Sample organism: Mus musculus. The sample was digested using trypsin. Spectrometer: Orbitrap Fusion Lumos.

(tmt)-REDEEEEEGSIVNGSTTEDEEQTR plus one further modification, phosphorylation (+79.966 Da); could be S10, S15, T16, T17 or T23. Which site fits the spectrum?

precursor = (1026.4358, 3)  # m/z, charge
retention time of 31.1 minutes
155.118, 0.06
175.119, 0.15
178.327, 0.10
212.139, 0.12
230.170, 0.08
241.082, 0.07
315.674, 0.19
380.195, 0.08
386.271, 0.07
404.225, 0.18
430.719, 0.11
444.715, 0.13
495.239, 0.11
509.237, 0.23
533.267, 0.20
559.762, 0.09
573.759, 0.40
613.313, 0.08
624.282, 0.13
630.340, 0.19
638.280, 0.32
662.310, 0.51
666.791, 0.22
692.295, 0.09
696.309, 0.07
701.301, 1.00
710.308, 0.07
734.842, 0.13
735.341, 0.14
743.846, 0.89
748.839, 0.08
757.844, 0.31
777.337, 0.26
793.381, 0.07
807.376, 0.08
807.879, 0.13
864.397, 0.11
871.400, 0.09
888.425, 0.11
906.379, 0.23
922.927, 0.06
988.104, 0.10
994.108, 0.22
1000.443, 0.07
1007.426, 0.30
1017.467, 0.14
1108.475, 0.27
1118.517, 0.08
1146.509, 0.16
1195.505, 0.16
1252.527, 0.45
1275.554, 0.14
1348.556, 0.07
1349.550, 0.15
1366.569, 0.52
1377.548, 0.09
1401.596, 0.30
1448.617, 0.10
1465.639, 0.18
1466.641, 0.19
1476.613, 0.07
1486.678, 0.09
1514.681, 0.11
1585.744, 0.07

It is S10, and not S15, that fits y11 at 1252.527, y12 at 1366.569 and y13 at 1465.639. The ions y9 at 1108.475, y11 at 1252.527 and y12 at 1366.569 fit S10 and not T16. y8 at 1007.426, y11 at 1252.527 and y12 at 1366.569 can be matched with the modification on S10, but not with it on T17. The modification sits at S10, so the peptide is (tmt)-REDEEEEEGS(ph)IVNGSTTEDEEQTR.

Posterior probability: 99%
Annotation: [(175.119, "y1"), (230.170, "tag ion"), (315.674, "b3++"), (380.195, "b4++"), (386.271, "b1"), (404.225, "y3"), (444.715, "b5++"), (509.237, "b6++"), (533.267, "y4"), (573.759, "b7++"), (613.313, "b3-NH3"), (630.340, "b3"), (638.280, "b8++"), (662.310, "y5"), (666.791, "b9++"), (701.301, "b10-H3PO4++"), (757.844, "b11-H3PO4++"), (777.337, "y6"), (807.376, "b12-H3PO4++"), (807.879, "b12-H3PO4++ M+1"), (864.397, "b13-H3PO4++"), (871.400, "b5-NH3"), (888.425, "b5"), (906.379, "y7"), (1000.443, "b6-NH3"), (1007.426, "y8"), (1017.467, "b6"), (1108.475, "y9"), (1118.517, "a7"), (1146.509, "b7"), (1195.505, "y10"), (1252.527, "y11"), (1275.554, "b8"), (1348.556, "y12-H2O"), (1349.550, "y12-NH3"), (1366.569, "y12"), (1448.617, "y13-NH3"), (1465.639, "y13"), (1466.641, "y13 M+1"), (1514.681, "b11-H3PO4")]